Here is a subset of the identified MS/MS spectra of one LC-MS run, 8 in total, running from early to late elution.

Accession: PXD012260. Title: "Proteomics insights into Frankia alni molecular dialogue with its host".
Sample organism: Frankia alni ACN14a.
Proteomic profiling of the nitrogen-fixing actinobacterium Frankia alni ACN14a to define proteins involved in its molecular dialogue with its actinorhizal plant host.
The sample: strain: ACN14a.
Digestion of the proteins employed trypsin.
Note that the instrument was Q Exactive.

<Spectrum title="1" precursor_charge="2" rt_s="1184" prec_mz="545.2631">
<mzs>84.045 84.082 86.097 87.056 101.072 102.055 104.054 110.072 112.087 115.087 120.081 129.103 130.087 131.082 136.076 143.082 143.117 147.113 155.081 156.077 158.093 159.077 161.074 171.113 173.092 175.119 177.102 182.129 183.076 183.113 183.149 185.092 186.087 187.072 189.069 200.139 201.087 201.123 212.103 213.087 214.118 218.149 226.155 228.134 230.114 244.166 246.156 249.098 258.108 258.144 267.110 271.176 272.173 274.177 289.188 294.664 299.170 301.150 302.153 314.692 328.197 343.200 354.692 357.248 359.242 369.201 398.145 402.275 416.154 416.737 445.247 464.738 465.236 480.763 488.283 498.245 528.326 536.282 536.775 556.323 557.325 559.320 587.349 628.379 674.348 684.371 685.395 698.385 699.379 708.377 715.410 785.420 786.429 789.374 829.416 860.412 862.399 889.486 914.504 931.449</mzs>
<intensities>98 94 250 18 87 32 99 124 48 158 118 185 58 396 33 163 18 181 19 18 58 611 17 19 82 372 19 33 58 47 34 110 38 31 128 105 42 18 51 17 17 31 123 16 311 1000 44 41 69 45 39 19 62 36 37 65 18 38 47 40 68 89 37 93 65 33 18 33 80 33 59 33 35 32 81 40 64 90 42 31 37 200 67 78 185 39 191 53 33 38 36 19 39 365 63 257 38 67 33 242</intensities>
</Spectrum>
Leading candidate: SAAADDAELAR
Estimated probability: 99%
Other contenders: none found
Modifications: none
Calculated monoisotopic mass: 1088.5098 Da
Precursor error: +1.7 ppm
Intensity explained: 41%
Protein: ATP-dependent RNA helicase (FRAAL2885, Q0RLS5)
Location: 762-772
Residues whose order the peaks leave open: S1-A2
Interpreted peaks:
- y(1), 175.12
- y(2), 246.16
- y(3), 359.24
- y(4), 488.28
- y(5), 559.32
- y(6), 674.35
- y(7), 789.37
- y(8), 860.41
- y(9), 931.45
- b(2), 159.08
- b(3), 230.11
- b(4), 301.15
- y(1)-NH3, 158.09
- b(3)-H2O, 212.10
- a(2), 131.08
- int(AAA), 214.12
- int(AAD), 258.11
- imm(E-H2O), 84.05
- imm(L/I), 86.10
- imm(E), 102.06
- imm(R-NH3), 112.09

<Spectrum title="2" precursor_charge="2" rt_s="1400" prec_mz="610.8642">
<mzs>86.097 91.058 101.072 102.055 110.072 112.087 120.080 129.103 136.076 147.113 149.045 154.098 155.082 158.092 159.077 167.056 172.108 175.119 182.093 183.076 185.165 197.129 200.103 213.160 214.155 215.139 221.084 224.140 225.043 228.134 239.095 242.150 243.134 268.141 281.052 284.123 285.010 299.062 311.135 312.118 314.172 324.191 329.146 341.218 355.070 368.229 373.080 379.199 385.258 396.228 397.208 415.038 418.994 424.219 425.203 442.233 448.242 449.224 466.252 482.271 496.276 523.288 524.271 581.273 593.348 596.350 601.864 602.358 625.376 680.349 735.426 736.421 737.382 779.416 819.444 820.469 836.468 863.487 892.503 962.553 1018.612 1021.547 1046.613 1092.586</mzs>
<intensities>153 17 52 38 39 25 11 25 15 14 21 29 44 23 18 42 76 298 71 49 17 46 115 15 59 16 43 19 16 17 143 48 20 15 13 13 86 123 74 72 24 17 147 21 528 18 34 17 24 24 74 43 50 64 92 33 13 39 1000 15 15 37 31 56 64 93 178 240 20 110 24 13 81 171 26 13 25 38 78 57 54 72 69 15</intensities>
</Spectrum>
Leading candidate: QLVQRPNPLR
Estimated probability: 99%
Other contenders: none found
Modifications: none
Calculated monoisotopic mass: 1219.7149 Da
Precursor error: -0.9 ppm
Intensity explained: 27%
Protein: Acyl-CoA dehydrogenase (FRAAL3416, Q0RK98)
Location: 380-389
Residues whose order the peaks leave open: Q1-L2, Q4-R5, P6-N7, P8-L9
Interpreted peaks:
- y(1), 175.12
- y(3), 385.26
- y(5), 596.35
- b(2), 242.15
- b(3), 341.22
- b(5), 625.38
- b(7), 836.47
- b(9), 1046.61
- y(1)-NH3, 158.09
- y(3)-NH3, 368.23
- y(4)-NH3, 482.27
- y(6)-NH3, 735.43
- y(7)-NH3, 863.49
- y(8)-NH3, 962.55
- b(2)-H2O, 224.14
- b(3)-NH3, 324.19
- b(7)-NH3, 819.44
- a(1), 101.07
- a(2), 214.16
- a(9), 1018.61
- p-H2O 2+, 601.86
- p-NH3 2+, 602.36
- imm(L/I), 86.10
- imm(R-NH3), 112.09
Probable second peptide in the scan: QAEIVVDPGHR (2+), giving b(2) 200.10, b(3) 329.15, b(4) 442.23, y(4) 466.25, y(6) 680.35, y(7) 779.42, y(8) 892.50, y(9) 1021.55

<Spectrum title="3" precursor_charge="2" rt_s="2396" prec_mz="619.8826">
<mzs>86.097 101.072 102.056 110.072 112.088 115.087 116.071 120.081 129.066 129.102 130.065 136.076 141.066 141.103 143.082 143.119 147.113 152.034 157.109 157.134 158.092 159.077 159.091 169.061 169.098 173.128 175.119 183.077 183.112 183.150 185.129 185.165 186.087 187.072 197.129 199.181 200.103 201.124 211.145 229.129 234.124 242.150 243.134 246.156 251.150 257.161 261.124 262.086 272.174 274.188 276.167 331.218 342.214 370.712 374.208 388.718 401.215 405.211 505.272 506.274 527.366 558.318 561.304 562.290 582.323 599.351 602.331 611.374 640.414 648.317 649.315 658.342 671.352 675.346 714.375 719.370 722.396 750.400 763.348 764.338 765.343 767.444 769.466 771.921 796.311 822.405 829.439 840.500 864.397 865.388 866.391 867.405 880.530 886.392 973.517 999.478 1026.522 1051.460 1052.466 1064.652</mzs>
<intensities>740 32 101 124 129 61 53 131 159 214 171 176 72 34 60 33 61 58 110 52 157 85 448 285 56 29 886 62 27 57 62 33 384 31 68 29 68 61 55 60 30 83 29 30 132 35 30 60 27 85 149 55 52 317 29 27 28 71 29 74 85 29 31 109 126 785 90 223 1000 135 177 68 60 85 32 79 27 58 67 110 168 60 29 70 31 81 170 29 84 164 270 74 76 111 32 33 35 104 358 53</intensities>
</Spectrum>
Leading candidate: RLLTDPALLAR
Estimated probability: 99%
Other contenders: none found
Modifications: none
Calculated monoisotopic mass: 1237.7507 Da
Precursor error: -0.0 ppm
Intensity explained: 36%
Protein: ATP-dependent DNA helicase (FRAAL3805, Q0RJ65)
Location: 542-552
Residues whose order the peaks leave open: R1-D5, P6-A7
Interpreted peaks:
- y(1), 175.12
- y(2), 246.16
- y(6), 640.41
- b(5), 599.35
- b(7), 767.44
- b(8), 880.53
- b(10), 1064.65
- y(1)-H2O, 157.11
- y(1)-NH3, 158.09
- y(2)-NH3, 229.13
- y(3)-NH3, 342.21
- b(5)-NH3, 582.32
- p-NH3 2+, 611.37
- imm(L/I), 86.10
- imm(R-NH3), 112.09

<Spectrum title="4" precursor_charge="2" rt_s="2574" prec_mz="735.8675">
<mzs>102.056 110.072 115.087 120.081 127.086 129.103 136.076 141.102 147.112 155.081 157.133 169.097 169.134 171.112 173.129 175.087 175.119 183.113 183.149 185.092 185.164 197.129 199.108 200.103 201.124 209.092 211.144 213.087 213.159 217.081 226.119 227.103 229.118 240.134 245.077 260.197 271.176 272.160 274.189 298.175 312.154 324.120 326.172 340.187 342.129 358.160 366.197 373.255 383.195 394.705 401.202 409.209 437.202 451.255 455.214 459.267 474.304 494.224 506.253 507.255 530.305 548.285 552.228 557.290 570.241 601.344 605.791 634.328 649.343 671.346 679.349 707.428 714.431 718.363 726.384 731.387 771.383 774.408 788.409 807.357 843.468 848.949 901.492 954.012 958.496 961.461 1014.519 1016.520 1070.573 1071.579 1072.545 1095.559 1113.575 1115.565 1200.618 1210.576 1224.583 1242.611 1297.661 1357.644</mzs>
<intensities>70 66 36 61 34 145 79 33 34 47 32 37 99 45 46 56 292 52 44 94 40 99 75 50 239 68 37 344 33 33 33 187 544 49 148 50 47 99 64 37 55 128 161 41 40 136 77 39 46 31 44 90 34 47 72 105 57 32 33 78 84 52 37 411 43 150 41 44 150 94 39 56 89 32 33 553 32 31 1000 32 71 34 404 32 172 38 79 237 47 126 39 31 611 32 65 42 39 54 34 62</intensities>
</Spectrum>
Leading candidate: IDEPDLGPC[Carbamidomethyl]TVVR
Estimated probability: 99%
Other contenders: none found
Modifications: carbamidomethylation on C9
Calculated monoisotopic mass: 1469.7184 Da
Precursor error: +1.4 ppm
Intensity explained: 65%
Protein: Formyl-CoA transferase (FRAAL3522, Q0RJZ5)
Location: 733-745
Residues whose order the peaks leave open: none
Interpreted peaks:
- y(1), 175.12
- y(2), 274.19
- y(3), 373.26
- y(4), 474.30
- y(5), 634.33
- y(6), 731.39
- y(6) 2+, 366.20
- y(7), 788.41
- y(7) 2+, 394.71
- y(8), 901.49
- y(8) 2+, 451.26
- y(9), 1016.52
- y(10), 1113.58
- y(10) 2+, 557.29
- y(11), 1242.61
- y(12), 1357.64
- b(2), 229.12
- b(3), 358.16
- b(4), 455.21
- b(5), 570.24
- y(7)-NH3, 771.38
- y(10)-H2O, 1095.56
- y(10)-H2O 2+, 548.29
- b(4)-H2O, 437.20
- b(5)-H2O, 552.23
- a(2), 201.12
- int(GP-CO), 127.09
- int(GP), 155.08
- int(LG), 171.11
- int(PD-CO), 185.09
- int(EP-CO), 199.11
- int(EP-H2O), 209.09
- int(PD), 213.09
- int(DE-CO), 217.08
- int(EP), 227.10
- int(DE), 245.08
- int(DEP-H2O), 324.12
- int(PDL), 326.17
- int(DEP), 342.13
- int(PDLG), 383.20
- imm(E), 102.06

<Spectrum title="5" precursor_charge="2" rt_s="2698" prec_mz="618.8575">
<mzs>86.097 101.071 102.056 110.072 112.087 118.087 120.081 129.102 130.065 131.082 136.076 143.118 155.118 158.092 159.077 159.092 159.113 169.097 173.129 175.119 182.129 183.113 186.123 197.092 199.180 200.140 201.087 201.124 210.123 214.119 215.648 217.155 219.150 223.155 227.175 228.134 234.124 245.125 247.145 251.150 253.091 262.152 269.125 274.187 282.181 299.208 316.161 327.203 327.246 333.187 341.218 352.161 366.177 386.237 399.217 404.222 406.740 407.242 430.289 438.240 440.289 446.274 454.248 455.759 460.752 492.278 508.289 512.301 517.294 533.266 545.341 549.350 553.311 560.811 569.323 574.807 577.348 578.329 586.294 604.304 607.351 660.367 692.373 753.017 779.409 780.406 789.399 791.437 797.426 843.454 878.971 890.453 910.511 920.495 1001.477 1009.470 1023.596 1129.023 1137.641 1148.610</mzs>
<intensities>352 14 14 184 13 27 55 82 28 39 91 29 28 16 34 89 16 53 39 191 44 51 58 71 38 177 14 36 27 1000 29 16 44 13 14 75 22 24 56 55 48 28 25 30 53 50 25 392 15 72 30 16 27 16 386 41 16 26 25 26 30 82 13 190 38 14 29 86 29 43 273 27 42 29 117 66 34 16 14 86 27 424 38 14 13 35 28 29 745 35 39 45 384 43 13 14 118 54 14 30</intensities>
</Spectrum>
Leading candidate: VNILHDVLASR
Estimated probability: 99%
Other contenders: none found
Modifications: none
Calculated monoisotopic mass: 1235.6986 Da
Precursor error: +1.5 ppm
Intensity explained: 76%
Protein: DUF4234 domain-containing protein (FRAAL4469, Q0RHB9)
Location: 154-164
Residues whose order the peaks leave open: none
Interpreted peaks:
- y(1), 175.12
- y(2), 262.15
- y(3), 333.19
- y(4), 446.27
- y(5), 545.34
- y(6), 660.37
- y(7), 797.43
- y(7) 2+, 399.22
- y(8), 910.51
- y(8) 2+, 455.76
- y(9), 1023.60
- y(9) 2+, 512.30
- y(10), 1137.64
- y(10) 2+, 569.32
- b(2), 214.12
- b(3), 327.20
- b(4), 440.29
- b(5), 577.35
- b(6), 692.37
- b(7), 791.44
- y(1)-NH3, 158.09
- y(2)-NH3, 245.13
- y(3)-NH3, 316.16
- y(7)-NH3, 780.41
- y(10)-NH3 2+, 560.81
- b(2)-NH3, 197.09
- a(2), 186.12
- a(3), 299.21
- a(5), 549.35
- int(AS-CO), 131.08
- int(AS), 159.08
- int(IL-CO), 199.18
- int(NI-CO), 200.14
- int(LH-CO), 223.16
- int(IL), 227.18
- int(NI), 228.13
- int(LH), 251.15
- int(HD), 253.09
- int(NIL), 341.22
- int(HDV), 352.16
- int(LHD), 366.18
- imm(L/I), 86.10
- imm(H), 110.07
- imm(R-NH3), 112.09

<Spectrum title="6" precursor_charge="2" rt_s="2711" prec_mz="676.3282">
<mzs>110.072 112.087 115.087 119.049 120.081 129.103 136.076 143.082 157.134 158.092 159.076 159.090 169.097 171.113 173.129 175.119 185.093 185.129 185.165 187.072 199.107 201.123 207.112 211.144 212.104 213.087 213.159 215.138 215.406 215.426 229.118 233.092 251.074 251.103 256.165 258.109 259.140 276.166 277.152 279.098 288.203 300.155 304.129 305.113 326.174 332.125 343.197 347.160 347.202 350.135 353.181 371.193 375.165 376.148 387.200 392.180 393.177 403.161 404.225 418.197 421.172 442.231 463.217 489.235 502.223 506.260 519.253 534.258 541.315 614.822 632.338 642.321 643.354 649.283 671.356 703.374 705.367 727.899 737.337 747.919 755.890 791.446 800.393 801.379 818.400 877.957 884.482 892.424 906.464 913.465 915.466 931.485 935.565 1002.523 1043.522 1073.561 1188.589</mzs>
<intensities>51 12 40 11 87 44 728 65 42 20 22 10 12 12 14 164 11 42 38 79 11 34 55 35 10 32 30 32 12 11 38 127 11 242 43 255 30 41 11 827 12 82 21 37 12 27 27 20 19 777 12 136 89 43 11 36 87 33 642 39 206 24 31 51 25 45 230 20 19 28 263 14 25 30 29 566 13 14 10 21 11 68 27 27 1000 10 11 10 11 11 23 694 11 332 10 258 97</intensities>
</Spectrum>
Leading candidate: YDAALDALDGATR
Estimated probability: 99%
Other contenders: none found
Modifications: none
Calculated monoisotopic mass: 1350.6416 Da
Precursor error: +0.2 ppm
Intensity explained: 85%
Protein: Aminotransferase (FRAAL0507, Q0RTB9)
Location: 260-272
Residues whose order the peaks leave open: none
Interpreted peaks:
- y(1), 175.12
- y(2), 276.17
- y(3), 347.20
- y(4), 404.23
- y(5), 519.25
- y(6), 632.34
- y(7), 703.37
- y(8), 818.40
- y(9), 931.49
- y(10), 1002.52
- y(11), 1073.56
- y(12), 1188.59
- b(2), 279.10
- b(3), 350.14
- b(4), 421.17
- b(5), 534.26
- b(6), 649.28
- y(1)-NH3, 158.09
- y(2)-NH3, 259.14
- y(4)-NH3, 387.20
- y(5)-NH3, 502.22
- y(8)-H2O, 800.39
- y(8)-NH3, 801.38
- b(3)-H2O, 332.13
- b(4)-H2O, 403.16
- a(2), 251.10
- a(4), 393.18
- a(5), 506.26
- int(AA-CO), 115.09
- int(AA), 143.08
- int(AL-CO), 157.13
- int(DA-CO), 159.08
- int(AL), 185.13
- int(DA), 187.07
- int(LD-CO), 201.12
- int(LD), 229.12
- int(AAL), 256.17
- int(DAA), 258.11
- int(ALD), 300.16
- int(DAAL), 371.19
- imm(R-NH3), 112.09
- imm(Y), 136.08

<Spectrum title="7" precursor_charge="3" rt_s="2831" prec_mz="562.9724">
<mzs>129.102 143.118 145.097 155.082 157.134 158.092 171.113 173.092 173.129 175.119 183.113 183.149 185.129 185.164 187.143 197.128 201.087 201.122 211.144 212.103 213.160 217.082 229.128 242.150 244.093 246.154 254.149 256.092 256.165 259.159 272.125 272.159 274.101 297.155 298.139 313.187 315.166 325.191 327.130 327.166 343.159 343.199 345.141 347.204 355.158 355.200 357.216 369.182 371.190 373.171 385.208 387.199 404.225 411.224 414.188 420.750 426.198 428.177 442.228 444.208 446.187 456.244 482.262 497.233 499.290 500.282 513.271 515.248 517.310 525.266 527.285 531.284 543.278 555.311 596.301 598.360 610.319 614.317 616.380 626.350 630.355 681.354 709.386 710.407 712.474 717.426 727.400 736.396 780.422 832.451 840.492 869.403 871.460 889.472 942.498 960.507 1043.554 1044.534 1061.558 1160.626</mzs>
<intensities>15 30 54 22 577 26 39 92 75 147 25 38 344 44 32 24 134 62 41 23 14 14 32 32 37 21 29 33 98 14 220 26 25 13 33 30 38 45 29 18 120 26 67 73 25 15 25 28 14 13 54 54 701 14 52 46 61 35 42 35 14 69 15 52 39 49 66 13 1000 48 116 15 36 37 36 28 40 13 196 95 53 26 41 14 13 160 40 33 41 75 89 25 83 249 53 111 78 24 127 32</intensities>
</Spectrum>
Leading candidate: AIAEAAVTAGDTVIGTAR
Estimated probability: 99%
Other contenders: none found
Modifications: none
Calculated monoisotopic mass: 1685.8948 Da
Precursor error: +0.3 ppm
Intensity explained: 82%
Protein: 3-ketoacyl-acyl carrier protein oxidoreductase (Partial match) (FRAAL3642, Q0RJM7)
Location: 143-160
Residues whose order the peaks leave open: A1-I2
Interpreted peaks:
- y(1), 175.12
- y(2), 246.15
- y(3), 347.20
- y(4), 404.23
- y(5), 517.31
- y(5) 2+, 259.16
- y(6), 616.38
- y(7), 717.43
- y(8), 832.45
- y(9), 889.47
- y(10), 960.51
- y(11), 1061.56
- y(11) 2+, 531.28
- y(12), 1160.63
- b(2), 185.13
- b(3), 256.17
- b(4), 385.21
- b(5), 456.24
- b(6), 527.29
- b(7), 626.35
- b(8), 727.40
- y(1)-NH3, 158.09
- y(2)-NH3, 229.13
- y(4)-NH3, 387.20
- y(5)-NH3, 500.28
- y(6)-H2O, 598.36
- y(9)-H2O, 871.46
- y(10)-H2O, 942.50
- y(11)-H2O, 1043.55
- y(11)-NH3, 1044.53
- b(8)-H2O, 709.39
- b(9)-H2O, 780.42
- a(2), 157.13
- a(4), 357.22
- a(6), 499.29
- int(AV-CO), 143.12
- int(TA-CO), 145.10
- int(TA-H2O), 155.08
- int(AV), 171.11
- int(TA), 173.09
- int(VT-CO), 173.13
- int(VT-H2O), 183.11
- int(VI-CO), 185.16
- int(AE), 201.09
- int(VT), 201.12
- int(VI), 213.16
- int(DT), 217.08
- int(AAV), 242.15
- int(AGD), 244.09
- int(AVT-H2O), 254.15
- int(GDT-H2O), 256.09
- int(AEA), 272.13
- int(AVT), 272.16
- int(GDT), 274.10
- int(AEAA), 343.16
- int(AAVT), 343.20
- int(TAGD), 345.14
- int(EAAV), 371.19
- int(GDTV), 373.17

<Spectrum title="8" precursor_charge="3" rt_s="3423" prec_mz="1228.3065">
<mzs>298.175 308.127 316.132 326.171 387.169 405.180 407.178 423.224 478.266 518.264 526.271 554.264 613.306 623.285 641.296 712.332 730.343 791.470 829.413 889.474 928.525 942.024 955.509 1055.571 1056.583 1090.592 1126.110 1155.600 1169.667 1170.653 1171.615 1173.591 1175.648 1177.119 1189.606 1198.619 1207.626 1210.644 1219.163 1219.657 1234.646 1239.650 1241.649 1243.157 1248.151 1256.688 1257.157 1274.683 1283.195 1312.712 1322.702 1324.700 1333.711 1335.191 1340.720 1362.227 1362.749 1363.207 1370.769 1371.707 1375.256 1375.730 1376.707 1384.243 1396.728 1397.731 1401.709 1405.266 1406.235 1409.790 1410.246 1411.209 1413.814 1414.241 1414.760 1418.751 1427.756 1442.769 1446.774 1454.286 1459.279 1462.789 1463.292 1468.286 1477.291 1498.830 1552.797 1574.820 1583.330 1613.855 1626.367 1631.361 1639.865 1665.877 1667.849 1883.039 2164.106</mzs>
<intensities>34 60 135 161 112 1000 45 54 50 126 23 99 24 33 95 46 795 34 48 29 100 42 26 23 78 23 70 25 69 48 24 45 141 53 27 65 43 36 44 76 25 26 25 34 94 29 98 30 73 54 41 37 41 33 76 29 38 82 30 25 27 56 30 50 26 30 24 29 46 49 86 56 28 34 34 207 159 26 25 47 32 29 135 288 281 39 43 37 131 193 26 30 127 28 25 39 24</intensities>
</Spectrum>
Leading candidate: IVLDGPPVHQLSLEDLRPEAAVSQTTSVPDLPMSA
Estimated probability: 99%
Other contenders: none found
Modifications: none
Calculated monoisotopic mass: 3681.8924 Da
Precursor error: +1.4 ppm
Intensity explained: 70%
Protein: Glutamine amidotransferase type-2 domain-containing protein (FRAAL6624, Q0RBD9)
Location: 262-296
Residues whose order the peaks leave open: I1-V8, L13-E14, L16-R17, P18-A20, P29-D30, M33-A35
Interpreted peaks:
- y(3), 308.13
- y(4), 405.18
- y(5), 518.26
- y(7), 730.34
- y(8), 829.41
- b(8), 791.47
- b(9), 928.53
- b(10), 1056.58
- b(11), 1169.67
- b(12), 1256.69
- b(14), 1498.83
- b(15), 1613.86
- b(17), 1883.04
- b(17) 2+, 942.02
- b(20) 2+, 1090.59
- b(21) 2+, 1126.11
- b(22) 2+, 1175.65
- b(23) 2+, 1219.16
- b(24) 2+, 1283.20
- b(25) 2+, 1333.71
- b(26) 2+, 1384.24
- b(27) 2+, 1427.76
- b(28) 2+, 1477.29
- b(30) 2+, 1583.33
- b(31) 2+, 1639.87
- y(4)-H2O, 387.17
- y(7)-H2O, 712.33
- b(23)-NH3 2+, 1210.64
- b(24)-NH3 2+, 1274.68
- b(25)-H2O 2+, 1324.70
- b(26)-NH3 2+, 1375.73
- b(27)-H2O 2+, 1418.75
- b(28)-H2O 2+, 1468.29
- b(30)-NH3 2+, 1574.82
- b(31)-NH3 2+, 1631.36
- int(PMS), 316.13
- int(PDL), 326.17
- int(PDLP), 423.22
- int(PDLPM), 554.26
- int(PDLPMS), 641.30
- b(23) 2+ M+1, 1219.66